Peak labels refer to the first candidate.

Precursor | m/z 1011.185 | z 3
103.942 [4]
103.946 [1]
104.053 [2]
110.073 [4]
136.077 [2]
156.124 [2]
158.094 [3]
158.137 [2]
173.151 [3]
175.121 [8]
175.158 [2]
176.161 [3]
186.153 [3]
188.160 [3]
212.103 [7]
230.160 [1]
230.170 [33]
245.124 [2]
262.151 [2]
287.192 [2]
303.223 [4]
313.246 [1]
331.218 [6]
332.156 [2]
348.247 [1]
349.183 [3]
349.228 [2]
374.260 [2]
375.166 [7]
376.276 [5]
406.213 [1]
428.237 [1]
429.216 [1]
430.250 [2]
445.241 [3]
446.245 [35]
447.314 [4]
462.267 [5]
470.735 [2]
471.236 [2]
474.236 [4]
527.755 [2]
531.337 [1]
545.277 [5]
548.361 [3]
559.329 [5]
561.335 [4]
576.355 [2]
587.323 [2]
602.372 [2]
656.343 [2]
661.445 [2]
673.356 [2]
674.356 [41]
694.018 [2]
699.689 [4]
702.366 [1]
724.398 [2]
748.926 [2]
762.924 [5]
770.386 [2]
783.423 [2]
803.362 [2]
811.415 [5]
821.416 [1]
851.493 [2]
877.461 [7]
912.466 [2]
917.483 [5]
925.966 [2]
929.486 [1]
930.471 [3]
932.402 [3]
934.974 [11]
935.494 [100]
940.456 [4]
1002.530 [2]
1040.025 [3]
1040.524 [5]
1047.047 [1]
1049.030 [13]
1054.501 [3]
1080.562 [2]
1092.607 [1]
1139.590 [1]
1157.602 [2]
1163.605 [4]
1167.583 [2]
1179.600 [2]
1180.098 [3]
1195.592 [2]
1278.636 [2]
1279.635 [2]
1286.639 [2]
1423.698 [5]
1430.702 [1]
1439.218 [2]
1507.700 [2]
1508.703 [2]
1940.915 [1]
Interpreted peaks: {"175.121": "y1 +R", "262.151": "y2 +S", "349.183": "y3 +S", "462.267": "y4 +L", "561.335": "y5 +V", "724.398": "y6 +Y", "935.494": "y8 +PN", "1163.605": "y10 +LD", "1278.636": "y11 +D", "1507.700": "y14 +GGD", "1179.600": "y19++", "331.218": "b1 +[+229.1629]-T", "446.245": "b2 +D", "559.329": "b3 +L", "674.356": "b4 +N[+0.9840]", "811.415": "b5 +H", "406.213": "b5++", "940.456": "b6 +E", "470.735": "b6++", "1054.501": "b7 +N", "527.755": "b7++", "1167.583": "b8 +L", "762.924": "b9++ +K[+229.1629]", "877.461": "b12++ +GGD", "934.974": "b13++ +D", "1049.030": "b15++ +LD", "158.094": "y1-NH3", "245.124": "y2-NH3", "332.156": "y3-NH3", "445.241": "y4-NH3", "821.416": "y7-NH3", "917.483": "y8-H2O", "428.237": "b2-H2O", "656.343": "b4-H2O", "925.966": "b13-H2O++", "1040.025": "b15-H2O++", "1040.524": "b15-NH3++", "303.223": "a1", "531.337": "a3", "783.423": "a5", "912.466": "a6", "1139.590": "a8", "212.103": "PN internal", "375.166": "PNY internal", "474.236": "PNYV internal", "587.323": "PNYVL internal", "110.073": "imm(H)", "136.077": "imm(Y)", "230.170": "intact tag", "471.236": "b6++ M+1", "1180.098": "y19++ M+1", "1279.635": "y11 M+1", "1508.703": "y14 M+1"}
Rank 1: [+229.1629]-TDLN[+0.9840]HENLK[+229.1629]GGDDLDPNYVLSSR - 99%
Calculated monoisotopic mass: 3030.5300 Da
Explained intensity: 78%
Bond coverage: 18 of 22
From protein: Creatine kinase M-type (Ckm, P07310)
Position in protein: 108-130
Observed mass: 3030.533 Da
Order taken from the database: G10-D12, L14-D15, P16-N17

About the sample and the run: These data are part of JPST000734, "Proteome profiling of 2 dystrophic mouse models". The analysed material came from Mus musculus. Sample details: strain: C57BL/6 background; material: tibialis anterior muscle; health: mixed: healthy and Duchenne muscular dystrophy models; multiplexed genotypes: wild type, mdx, mdx52 (3 mice each); fraction: IEF fraction 21. Protein cleavage by trypsin. The instrument in this experiment was Q Exactive; ions were fragmented by HCD.